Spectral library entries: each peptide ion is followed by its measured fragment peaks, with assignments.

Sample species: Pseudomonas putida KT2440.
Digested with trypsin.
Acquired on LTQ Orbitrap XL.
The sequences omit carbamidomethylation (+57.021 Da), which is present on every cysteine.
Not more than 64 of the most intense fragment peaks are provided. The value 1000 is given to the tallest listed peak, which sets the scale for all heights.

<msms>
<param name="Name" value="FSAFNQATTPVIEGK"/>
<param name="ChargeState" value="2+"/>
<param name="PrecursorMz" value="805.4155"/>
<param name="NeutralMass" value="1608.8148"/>
<masses>120.081 129.102 175.119 185.164 204.134 217.097 243.110 262.117 288.133 306.144 315.166 333.178 425.214 446.257 642.380 743.425 844.472 915.511 961.452 1026.544 1043.574 1157.607</masses>
<heights>672 306 56 54 436 631 53 52 854 258 215 369 198 360 1000 320 773 985 264 175 241 531</heights>
<assignment>"F immonium" "y1-H2O+" "" "" "y2+" "b2-H2O+" "" "int. FN" "b3-H2O+" "b3+" "y3-H2O+" "y3+" "" "y4+" "y6+" "y7+" "y8+" "y9+" "" "y10-NH3+" "y10+" "y11+"</assignment>
</msms>
ID confidence: 99%

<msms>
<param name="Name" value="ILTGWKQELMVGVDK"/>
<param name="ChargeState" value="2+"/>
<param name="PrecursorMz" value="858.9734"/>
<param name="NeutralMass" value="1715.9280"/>
<masses>129.102 130.086 147.113 199.180 227.175 262.139 418.228 517.297 648.340 745.881 802.430 826.941 843.428 849.964 850.461 1018.521 1021.494 1122.037 1146.624 1490.763</masses>
<heights>770 74 338 590 341 996 1000 401 168 955 207 249 72 155 280 459 159 167 330 183</heights>
<assignment>"y1-H2O+" "y1-NH3+" "y1+" "a2+" "b2+" "y2+" "y4+" "y5+" "y6+" "y13++" "y14++" "" "" "precursor-H2O++" "precursor-NH3++" "y9+" "" "" "y10+" "y13+"</assignment>
</msms>
ID confidence: 99%

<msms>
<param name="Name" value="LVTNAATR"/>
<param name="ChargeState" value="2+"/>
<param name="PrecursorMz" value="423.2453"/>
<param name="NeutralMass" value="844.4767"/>
<masses>67.740 72.081 84.081 86.097 110.071 129.102 147.112 169.133 185.164 213.159 217.136 245.132 347.203 418.240 532.281 601.302 633.329 732.353</masses>
<heights>216 355 12 1000 11 124 32 367 720 253 322 48 51 62 132 401 836 98</heights>
<assignment>"" "V immonium" "" "L/I immonium" "" "" "" "" "a2+" "b2+" "" "" "y3+" "y4+" "y5+" "" "y6+" ""</assignment>
</msms>
ID confidence: 99%